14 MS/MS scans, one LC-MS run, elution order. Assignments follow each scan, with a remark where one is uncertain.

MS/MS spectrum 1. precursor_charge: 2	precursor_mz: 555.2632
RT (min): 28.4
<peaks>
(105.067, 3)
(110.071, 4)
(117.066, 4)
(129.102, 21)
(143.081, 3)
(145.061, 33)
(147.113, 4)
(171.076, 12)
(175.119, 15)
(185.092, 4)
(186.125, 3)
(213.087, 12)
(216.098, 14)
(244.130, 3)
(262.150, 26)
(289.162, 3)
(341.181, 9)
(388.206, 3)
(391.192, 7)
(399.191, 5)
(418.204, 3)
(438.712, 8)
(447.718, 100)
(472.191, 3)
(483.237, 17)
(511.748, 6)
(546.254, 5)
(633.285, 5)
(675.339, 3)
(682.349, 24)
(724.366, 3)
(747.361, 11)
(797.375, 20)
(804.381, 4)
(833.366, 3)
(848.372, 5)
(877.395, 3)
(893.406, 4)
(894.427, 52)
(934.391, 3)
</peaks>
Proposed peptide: SGAPDKYESR
Conf.: 99%
Calculated monoisotopic mass: 1108.5149 Da; Matched intensity: 81%; Bond coverage: 8 of 9; Neutral mass: 1108.512 Da
Labelled peaks:
- 175.119: y1
- 262.150: y2
- 391.192: y3
- 682.349: y5
- 797.375: y6
- 399.191: y6 2+
- 894.427: y7
- 447.718: y7 2+
- 483.237: y8 2+
- 511.748: y9 2+
- 145.061: b2
- 216.098: b3
- 848.372: b8
- 877.395: y7-NH3
- 438.712: y7-H2O 2+
- 117.066: a2
- 546.254: prec-H2O 2+
- 185.092: PD-CO internal
- 213.087: PD internal
- 244.130: DK internal
- 341.181: PDK internal
- 633.285: PDKYE internal

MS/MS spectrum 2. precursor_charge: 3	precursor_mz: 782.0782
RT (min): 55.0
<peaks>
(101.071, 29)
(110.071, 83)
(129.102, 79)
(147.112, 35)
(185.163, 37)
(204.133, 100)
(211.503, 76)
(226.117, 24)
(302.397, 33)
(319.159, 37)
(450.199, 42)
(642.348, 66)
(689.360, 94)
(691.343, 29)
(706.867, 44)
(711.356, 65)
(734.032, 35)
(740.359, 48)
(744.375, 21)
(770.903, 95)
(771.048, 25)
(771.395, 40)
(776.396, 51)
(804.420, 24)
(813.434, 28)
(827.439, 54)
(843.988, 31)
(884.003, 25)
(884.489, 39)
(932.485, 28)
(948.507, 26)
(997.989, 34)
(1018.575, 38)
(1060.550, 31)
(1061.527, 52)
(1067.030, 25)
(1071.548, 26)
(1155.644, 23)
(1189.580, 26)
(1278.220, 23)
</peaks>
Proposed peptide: LVHSRPLSQHQEQILQMN(deam)GK
Conf.: 98%
Calculated monoisotopic mass: 2343.2117 Da; Matched intensity: 66%; Bond coverage: 13 of 19; Neutral mass: 2343.213 Da
Labelled peaks:
- 147.112: y1
- 204.133: y2
- 319.159: y3
- 450.199: y4
- 691.343: y6
- 804.420: y7
- 932.485: y8
- 1061.527: y9
- 1189.580: y10
- 997.989: y17 2+
- 711.356: y18 3+
- 744.375: y19 3+
- 1018.575: b9
- 1155.644: b10
- 642.348: b11 2+
- 706.867: b12 2+
- 770.903: b13 2+
- 827.439: b14 2+
- 129.102: y1-H2O
- 185.163: a2
- 776.396: prec-NH3 3+
- 101.071: imm Q
- 110.071: imm H
- 771.395: b13 2+ iso1

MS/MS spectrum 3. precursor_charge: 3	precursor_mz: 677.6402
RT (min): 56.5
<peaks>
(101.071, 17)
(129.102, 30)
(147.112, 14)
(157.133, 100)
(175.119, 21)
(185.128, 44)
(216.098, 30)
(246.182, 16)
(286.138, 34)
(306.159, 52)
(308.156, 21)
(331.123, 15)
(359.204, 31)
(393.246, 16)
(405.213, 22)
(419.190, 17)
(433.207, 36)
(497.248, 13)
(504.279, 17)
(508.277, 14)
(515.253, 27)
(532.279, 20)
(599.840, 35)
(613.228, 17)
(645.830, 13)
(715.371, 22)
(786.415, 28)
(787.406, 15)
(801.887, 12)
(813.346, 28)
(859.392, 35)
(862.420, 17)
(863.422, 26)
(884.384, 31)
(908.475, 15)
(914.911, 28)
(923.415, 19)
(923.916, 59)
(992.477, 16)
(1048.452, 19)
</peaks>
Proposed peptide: QSSVTSQSQDVASLSS(ph)PSR
Conf.: 65%
Other contenders: QSSVTSQSQDVASLS(ph)SPSR 25%
These differ only in where the modification sits.
Neutral mass: 2029.899 Da
Labelled peaks, assuming the first:
- 175.119: y1
- 359.204: y3
- 613.228: y5
- 813.346: y7
- 884.384: y8
- 216.098: b2
- 1048.452: b10
- 515.253: y5-H3PO4
- 715.371: y7-H3PO4
- 786.415: y8-H3PO4
- 101.071: a1
- 286.138: DVA internal
- 331.123: SQD internal
- 787.406: y8-H3PO4 iso1

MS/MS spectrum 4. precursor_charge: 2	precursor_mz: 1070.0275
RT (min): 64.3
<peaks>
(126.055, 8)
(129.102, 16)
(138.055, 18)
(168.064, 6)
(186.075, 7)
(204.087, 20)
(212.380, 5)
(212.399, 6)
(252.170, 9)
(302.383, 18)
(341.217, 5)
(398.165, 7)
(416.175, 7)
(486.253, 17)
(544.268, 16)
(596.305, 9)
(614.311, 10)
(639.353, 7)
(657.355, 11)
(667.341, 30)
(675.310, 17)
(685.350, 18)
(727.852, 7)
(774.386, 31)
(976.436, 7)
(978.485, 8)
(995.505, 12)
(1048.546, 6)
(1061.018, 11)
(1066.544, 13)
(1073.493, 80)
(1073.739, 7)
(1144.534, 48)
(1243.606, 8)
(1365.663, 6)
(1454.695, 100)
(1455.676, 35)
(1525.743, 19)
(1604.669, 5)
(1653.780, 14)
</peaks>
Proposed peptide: (fo)-IKTDGAAPNVAPSDVGGGGGTNR
Conf.: 35%
Neutral mass: 2138.040 Da
Labelled peaks:
- 675.310: y8
- 774.386: y9
- 976.436: y11
- 1073.493: y12
- 1144.534: y13
- 1243.606: y14
- 1454.695: y16
- 727.852: y16 2+
- 1525.743: y17
- 1653.780: y19
- 486.253: b4
- 614.311: b6
- 685.350: b7
- 995.505: b10
- 1066.544: b11
- 1365.663: b14
- 252.170: b2-H2O
- 596.305: b6-H2O
- 667.341: b7-H2O
- 978.485: b10-NH3
- 1048.546: b11-H2O
- 657.355: a7
- 1061.018: prec-H2O 2+
- 1455.676: y16 iso1

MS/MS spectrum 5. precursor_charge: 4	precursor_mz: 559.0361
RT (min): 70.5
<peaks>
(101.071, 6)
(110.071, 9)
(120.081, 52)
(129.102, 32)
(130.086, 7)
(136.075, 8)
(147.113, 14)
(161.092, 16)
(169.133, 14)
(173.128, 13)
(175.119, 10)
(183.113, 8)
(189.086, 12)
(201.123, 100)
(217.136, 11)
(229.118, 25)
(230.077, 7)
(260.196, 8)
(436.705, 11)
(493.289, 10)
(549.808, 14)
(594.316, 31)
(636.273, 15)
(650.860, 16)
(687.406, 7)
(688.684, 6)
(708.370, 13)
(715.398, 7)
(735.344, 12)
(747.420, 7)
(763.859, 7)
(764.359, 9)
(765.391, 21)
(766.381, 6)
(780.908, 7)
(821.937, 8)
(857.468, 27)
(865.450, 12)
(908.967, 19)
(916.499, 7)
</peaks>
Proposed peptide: N(deam)LTSSSLNDISDKPEKDQLK
Conf.: 95%
Calculated monoisotopic mass: 2232.1121 Da; Matched intensity: 61%; Bond coverage: 12 of 19; Neutral mass: 2232.115 Da
Labelled peaks:
- 147.113: y1
- 260.196: y2
- 857.468: y7
- 493.289: y8 2+
- 594.316: y10 2+
- 650.860: y11 2+
- 708.370: y12 2+
- 765.391: y13 2+
- 821.937: y14 2+
- 865.450: y15 2+
- 908.967: y16 2+
- 229.118: b2
- 129.102: y1-H2O
- 130.086: y1-NH3
- 201.123: a2
- 161.092: TS-CO internal
- 189.086: TS internal
- 230.077: ND internal
- 101.071: imm Q

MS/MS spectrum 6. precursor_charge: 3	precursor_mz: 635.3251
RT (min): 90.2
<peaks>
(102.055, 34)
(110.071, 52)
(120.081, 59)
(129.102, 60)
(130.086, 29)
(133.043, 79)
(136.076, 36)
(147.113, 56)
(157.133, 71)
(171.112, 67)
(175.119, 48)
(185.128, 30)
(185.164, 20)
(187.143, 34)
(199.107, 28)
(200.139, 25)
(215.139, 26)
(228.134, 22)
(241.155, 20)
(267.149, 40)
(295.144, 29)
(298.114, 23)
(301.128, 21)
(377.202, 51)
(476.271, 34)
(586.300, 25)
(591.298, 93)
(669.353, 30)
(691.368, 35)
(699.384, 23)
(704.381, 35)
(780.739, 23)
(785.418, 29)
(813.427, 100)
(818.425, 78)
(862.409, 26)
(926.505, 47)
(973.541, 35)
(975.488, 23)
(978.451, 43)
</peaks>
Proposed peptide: AIYHTLNLC(cam)NIDVTQ(deam)K
Conf.: 98%
Calculated monoisotopic mass: 1902.9509 Da; Matched intensity: 67%; Bond coverage: 11 of 15; Neutral mass: 1902.953 Da
Labelled peaks:
- 147.113: y1
- 377.202: y3
- 476.271: y4
- 591.298: y5
- 704.381: y6
- 818.425: y7
- 978.451: y8
- 185.128: b2
- 586.300: b5
- 699.384: b6
- 813.427: b7
- 926.505: b8
- 129.102: y1-H2O
- 130.086: y1-NH3
- 157.133: a2
- 785.418: a7
- 187.143: TL-CO internal
- 200.139: LN-CO internal
- 215.139: TL internal
- 228.134: LN internal
- 301.128: YH internal
- 110.071: imm H
- 133.043: imm C(cam)
- 136.076: imm Y

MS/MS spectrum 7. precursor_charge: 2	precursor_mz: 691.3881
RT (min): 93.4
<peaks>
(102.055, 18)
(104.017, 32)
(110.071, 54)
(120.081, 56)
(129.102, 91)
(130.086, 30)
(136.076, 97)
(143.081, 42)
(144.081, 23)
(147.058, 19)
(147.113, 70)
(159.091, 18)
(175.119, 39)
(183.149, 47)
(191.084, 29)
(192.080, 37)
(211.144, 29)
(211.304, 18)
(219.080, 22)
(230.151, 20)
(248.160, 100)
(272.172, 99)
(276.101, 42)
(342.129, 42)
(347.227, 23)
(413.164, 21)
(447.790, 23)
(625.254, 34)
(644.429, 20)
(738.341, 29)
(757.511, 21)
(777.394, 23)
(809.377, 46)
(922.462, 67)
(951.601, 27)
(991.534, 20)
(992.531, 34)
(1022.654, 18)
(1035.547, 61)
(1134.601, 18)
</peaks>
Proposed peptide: (fo)-ETTAGHLALLVTK
Conf.: 30%
Other contenders: ET(fo)TAGHLALLVTK 30%; ETT(fo)AGHLALLVTK 30%
These differ only in where the modification sits.
Neutral mass: 1380.762 Da
Labelled peaks, assuming the first:
- 147.113: y1
- 248.160: y2
- 347.227: y3
- 644.429: y6
- 757.511: y7
- 447.790: y8 2+
- 951.601: y9
- 625.254: b6
- 738.341: b7
- 809.377: b8
- 922.462: b9
- 1035.547: b10
- 1134.601: b11
- 129.102: y1-H2O
- 130.086: y1-NH3
- 230.151: y2-H2O
- 342.129: b3-H2O
- 413.164: b4-H2O
- 102.055: imm E
- 110.071: imm H

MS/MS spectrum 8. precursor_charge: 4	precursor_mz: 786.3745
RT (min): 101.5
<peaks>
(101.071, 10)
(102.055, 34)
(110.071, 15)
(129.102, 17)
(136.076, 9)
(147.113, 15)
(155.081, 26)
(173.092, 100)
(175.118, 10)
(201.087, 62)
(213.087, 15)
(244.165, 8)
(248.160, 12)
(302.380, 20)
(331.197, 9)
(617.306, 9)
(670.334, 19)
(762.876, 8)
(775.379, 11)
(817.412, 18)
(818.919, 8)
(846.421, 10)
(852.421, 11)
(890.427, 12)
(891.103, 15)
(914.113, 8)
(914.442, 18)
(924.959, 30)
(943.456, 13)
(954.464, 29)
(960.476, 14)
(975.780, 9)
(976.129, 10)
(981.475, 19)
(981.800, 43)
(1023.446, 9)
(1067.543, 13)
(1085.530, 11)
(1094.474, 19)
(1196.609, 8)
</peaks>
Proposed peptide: AEN(deam)SADQQQHLAPDLAQEQIHFSFSTTK
Conf.: 45%
Other contenders: AENSADQ(deam)QQHLAPDLAQEQIHFSFSTTK 15%; AENSADQQ(deam)QHLAPDLAQEQIHFSFSTTK 15%; AENSADQQQ(deam)HLAPDLAQEQIHFSFSTTK 10%
These differ only in where the modification sits.
Neutral mass: 3141.469 Da
Labelled peaks, assuming the first:
- 147.113: y1
- 248.160: y2
- 670.334: y6
- 817.412: y7
- 954.464: y8
- 1067.543: y9
- 818.919: y14 2+
- 924.959: y16 2+
- 960.476: y17 2+
- 890.427: y23 3+
- 914.113: y24 3+
- 981.475: y26 3+
- 201.087: b2
- 129.102: y1-H2O
- 331.197: y3-H2O
- 173.092: a2
- 213.087: PD internal
- 101.071: imm Q
- 102.055: imm E
- 110.071: imm H
- 914.442: y24 3+ iso1
- 981.800: y26 3+ iso1

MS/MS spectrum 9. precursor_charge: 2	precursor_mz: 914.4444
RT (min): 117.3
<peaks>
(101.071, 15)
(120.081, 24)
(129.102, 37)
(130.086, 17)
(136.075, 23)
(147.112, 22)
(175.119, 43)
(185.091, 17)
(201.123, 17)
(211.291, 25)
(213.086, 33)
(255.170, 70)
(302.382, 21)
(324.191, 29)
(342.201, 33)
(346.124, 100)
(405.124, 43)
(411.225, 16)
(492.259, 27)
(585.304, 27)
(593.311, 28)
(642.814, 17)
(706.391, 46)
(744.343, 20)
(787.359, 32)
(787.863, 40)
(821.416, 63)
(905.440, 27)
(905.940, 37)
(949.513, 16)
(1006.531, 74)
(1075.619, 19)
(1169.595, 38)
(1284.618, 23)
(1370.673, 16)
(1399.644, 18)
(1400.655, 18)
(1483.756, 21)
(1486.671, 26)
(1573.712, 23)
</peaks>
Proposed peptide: (fo)-ILSSDDYGKDLTSVMR
Conf.: 80%
Neutral mass: 1826.874 Da
Labelled peaks:
- 175.119: y1
- 492.259: y4
- 593.311: y5
- 706.391: y6
- 821.416: y7
- 949.513: y8
- 1006.531: y9
- 1169.595: y10
- 585.304: y10 2+
- 1284.618: y11
- 642.814: y11 2+
- 1399.644: y12
- 1486.671: y13
- 1573.712: y14
- 787.359: y14 2+
- 255.170: b2
- 342.201: b3
- 324.191: b3-H2O
- 411.225: b4-H2O
- 905.440: prec-H2O 2+
- 201.123: LS internal
- 405.124: SSDD internal
- 136.075: imm Y
- 787.863: y14 2+ iso1
- 905.940: prec-H2O 2+ iso1
- 1400.655: y12 iso1

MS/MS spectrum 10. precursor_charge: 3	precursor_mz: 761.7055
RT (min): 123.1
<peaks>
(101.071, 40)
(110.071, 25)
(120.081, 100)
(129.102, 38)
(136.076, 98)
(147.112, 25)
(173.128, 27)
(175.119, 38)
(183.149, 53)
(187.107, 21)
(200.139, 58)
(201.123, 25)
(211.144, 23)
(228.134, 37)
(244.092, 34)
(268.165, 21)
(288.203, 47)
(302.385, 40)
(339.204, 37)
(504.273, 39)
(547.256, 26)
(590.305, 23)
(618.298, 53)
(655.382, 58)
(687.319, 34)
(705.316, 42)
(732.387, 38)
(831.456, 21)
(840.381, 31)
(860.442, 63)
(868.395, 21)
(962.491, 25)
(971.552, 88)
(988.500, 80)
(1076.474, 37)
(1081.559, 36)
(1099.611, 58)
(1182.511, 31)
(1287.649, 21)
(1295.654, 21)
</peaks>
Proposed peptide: HQAD(-h2o)IASYQDAIQQLDSELR
Conf.: 80%
Neutral mass: 2282.095 Da
Labelled peaks:
- 175.119: y1
- 288.203: y2
- 504.273: y4
- 732.387: y6
- 860.442: y7
- 988.500: y8
- 1287.649: y11
- 547.256: b5
- 618.298: b6
- 705.316: b7
- 868.395: b8
- 1182.511: b11
- 687.319: b7-H2O
- 590.305: a6
- 244.092: QD internal
- 101.071: imm Q
- 110.071: imm H
- 136.076: imm Y

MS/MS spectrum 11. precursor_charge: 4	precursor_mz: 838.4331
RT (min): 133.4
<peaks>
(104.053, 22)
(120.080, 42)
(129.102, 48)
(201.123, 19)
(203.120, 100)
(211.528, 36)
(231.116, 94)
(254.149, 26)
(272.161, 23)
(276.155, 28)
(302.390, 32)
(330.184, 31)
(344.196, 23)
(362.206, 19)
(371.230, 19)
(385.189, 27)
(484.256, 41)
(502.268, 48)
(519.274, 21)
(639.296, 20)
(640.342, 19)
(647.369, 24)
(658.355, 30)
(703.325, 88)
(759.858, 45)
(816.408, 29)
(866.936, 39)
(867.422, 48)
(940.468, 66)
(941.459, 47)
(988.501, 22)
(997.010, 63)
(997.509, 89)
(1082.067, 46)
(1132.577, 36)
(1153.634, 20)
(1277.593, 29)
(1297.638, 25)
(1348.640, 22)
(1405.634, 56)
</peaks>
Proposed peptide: MVVTAVGVN(deam)SQTGIIFTLLGAGGEEEEKKDEK
Conf.: 80%
Other contenders: MVVTAVGVNSQ(deam)TGIIFTLLGAGGEEEEKKDEK 15%
These differ only in where the modification sits.
Neutral mass: 3349.703 Da
Labelled peaks, assuming the first:
- 276.155: y2
- 519.274: y4
- 647.369: y5
- 1277.593: y11
- 639.296: y11 2+
- 1348.640: y12
- 1405.634: y13
- 703.325: y13 2+
- 759.858: y14 2+
- 816.408: y15 2+
- 866.936: y16 2+
- 940.468: y17 2+
- 997.010: y18 2+
- 1082.067: y20 2+
- 1132.577: y21 2+
- 1297.638: y24 2+
- 231.116: b2
- 330.184: b3
- 502.268: b5
- 658.355: b7
- 129.102: y1-H2O
- 988.501: y18-NH3 2+
- 484.256: b5-H2O
- 640.342: b7-H2O
- 941.459: b10-H2O
- 203.120: a2
- 201.123: VT internal
- 254.149: VTA-H2O internal
- 272.161: VTA internal
- 344.196: IFT-H2O internal
- 362.206: IFT internal
- 371.230: VVTA internal
- 104.053: imm M
- 120.080: imm F
- 997.509: y18 2+ iso1

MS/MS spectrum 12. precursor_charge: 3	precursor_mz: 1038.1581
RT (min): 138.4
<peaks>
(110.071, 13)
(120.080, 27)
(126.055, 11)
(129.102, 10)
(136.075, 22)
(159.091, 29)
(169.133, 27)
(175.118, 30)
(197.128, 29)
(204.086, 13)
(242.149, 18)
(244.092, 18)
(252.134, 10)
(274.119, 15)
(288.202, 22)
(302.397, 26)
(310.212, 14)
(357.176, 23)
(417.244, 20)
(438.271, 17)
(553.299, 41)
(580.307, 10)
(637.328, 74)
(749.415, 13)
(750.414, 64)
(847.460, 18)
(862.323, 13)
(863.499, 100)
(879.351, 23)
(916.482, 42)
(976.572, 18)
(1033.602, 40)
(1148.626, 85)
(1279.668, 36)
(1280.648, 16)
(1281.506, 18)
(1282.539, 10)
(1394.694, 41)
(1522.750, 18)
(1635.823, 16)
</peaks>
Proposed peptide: GSSSSEMNVSWEPVLQDMN(deam)GILLGYEIR
Conf.: 99%
Calculated monoisotopic mass: 3111.4529 Da; Matched intensity: 85%; Bond coverage: 16 of 27; Neutral mass: 3111.452 Da
Labelled peaks:
- 175.118: y1
- 288.202: y2
- 417.244: y3
- 580.307: y4
- 637.328: y5
- 750.414: y6
- 863.499: y7
- 976.572: y8
- 1033.602: y9
- 1148.626: y10
- 1279.668: y11
- 1394.694: y12
- 1522.750: y13
- 1635.823: y14
- 916.482: y16 2+
- 879.351: b9
- 1281.506: b12
- 862.323: b9-NH3
- 169.133: PV-CO internal
- 197.128: PV internal
- 242.149: LQ internal
- 244.092: QD internal
- 274.119: SW internal
- 310.212: PVL internal
- 357.176: LQD internal
- 438.271: PVLQ internal
- 553.299: PVLQD internal
- 136.075: imm Y
- 159.091: imm W

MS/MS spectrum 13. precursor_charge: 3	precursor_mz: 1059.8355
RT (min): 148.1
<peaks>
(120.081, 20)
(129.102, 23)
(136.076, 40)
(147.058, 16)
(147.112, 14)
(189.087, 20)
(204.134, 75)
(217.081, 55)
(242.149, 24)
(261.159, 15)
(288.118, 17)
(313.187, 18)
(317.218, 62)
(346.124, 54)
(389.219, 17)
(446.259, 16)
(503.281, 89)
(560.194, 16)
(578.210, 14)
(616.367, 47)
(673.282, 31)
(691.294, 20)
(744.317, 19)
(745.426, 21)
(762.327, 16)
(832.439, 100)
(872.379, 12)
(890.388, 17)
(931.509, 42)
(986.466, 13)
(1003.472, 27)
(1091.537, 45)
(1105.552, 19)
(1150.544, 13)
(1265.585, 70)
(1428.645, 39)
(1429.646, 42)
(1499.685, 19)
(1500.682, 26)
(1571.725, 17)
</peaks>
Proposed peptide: SEEMTLAQLFLQSEAAYC(pam)C(cam)VSELGELGK
Conf.: 90%
Calculated monoisotopic mass: 3176.4716 Da; Matched intensity: 92%; Bond coverage: 20 of 27; Neutral mass: 3176.485 Da
Labelled peaks:
- 147.112: y1
- 204.134: y2
- 317.218: y3
- 446.259: y4
- 503.281: y5
- 616.367: y6
- 832.439: y8
- 931.509: y9
- 1091.537: y10
- 1265.585: y11
- 1428.645: y12
- 1499.685: y13
- 217.081: b2
- 346.124: b3
- 578.210: b5
- 691.294: b6
- 762.327: b7
- 890.388: b8
- 1003.472: b9
- 1150.544: b10
- 129.102: y1-H2O
- 673.282: b6-H2O
- 744.317: b7-H2O
- 872.379: b8-H2O
- 189.087: a2
- 242.149: QL internal
- 261.159: LF internal
- 288.118: SEA internal
- 313.187: LAQ internal
- 389.219: QLF internal
- 120.081: imm F
- 136.076: imm Y
- 1429.646: y12 iso1
- 1500.682: y13 iso1

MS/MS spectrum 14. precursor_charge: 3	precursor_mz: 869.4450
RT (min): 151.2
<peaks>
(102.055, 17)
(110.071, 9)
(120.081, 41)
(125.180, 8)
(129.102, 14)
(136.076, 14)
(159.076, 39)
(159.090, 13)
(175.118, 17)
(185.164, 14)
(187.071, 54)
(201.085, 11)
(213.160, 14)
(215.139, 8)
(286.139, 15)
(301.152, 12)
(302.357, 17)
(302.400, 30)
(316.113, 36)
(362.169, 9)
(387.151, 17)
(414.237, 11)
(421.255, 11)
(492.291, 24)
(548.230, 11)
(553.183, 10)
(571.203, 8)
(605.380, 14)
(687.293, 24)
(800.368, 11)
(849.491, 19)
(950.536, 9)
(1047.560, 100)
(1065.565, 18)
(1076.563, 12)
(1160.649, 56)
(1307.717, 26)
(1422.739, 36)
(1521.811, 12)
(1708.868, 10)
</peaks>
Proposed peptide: DAEASNVLVGEVDFLD(-h2o)TPFIAFVR
Conf.: 80%
Other contenders: DAEASNVLVGEVDFLDT(-h2o)PFIAFVR 10%
These differ only in where the modification sits.
Neutral mass: 2605.313 Da
Labelled peaks, assuming the first:
- 175.118: y1
- 421.255: y3
- 492.291: y4
- 605.380: y5
- 849.491: y7
- 950.536: y8
- 1047.560: y9
- 1160.649: y10
- 1307.717: y11
- 1422.739: y12
- 1521.811: y13
- 187.071: b2
- 316.113: b3
- 387.151: b4
- 687.293: b7
- 571.203: b6-NH3
- 159.076: a2
- 185.164: VL-CO internal
- 201.085: AE internal
- 213.160: VL internal
- 286.139: VGE internal
- 301.152: SNV internal
- 362.169: VDF internal
- 414.237: SNVL internal
- 102.055: imm E
- 120.081: imm F

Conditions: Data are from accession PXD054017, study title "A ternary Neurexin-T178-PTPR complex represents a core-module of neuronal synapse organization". The study's record names Mus musculus and Rattus norvegicus. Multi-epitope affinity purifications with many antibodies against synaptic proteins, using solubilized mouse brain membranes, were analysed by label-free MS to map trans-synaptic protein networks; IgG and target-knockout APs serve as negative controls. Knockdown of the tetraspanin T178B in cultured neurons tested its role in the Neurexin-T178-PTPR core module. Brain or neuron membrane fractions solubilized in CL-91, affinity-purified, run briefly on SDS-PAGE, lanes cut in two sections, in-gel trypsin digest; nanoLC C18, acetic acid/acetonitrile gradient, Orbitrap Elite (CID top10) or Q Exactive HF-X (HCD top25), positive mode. Sample conditions: material: brain membrane fraction; treatment: none (input membranes); method: Q Exactive HF-X, HCD top25. Cleavage enzyme: trypsin. The data were collected using HCD fragmentation.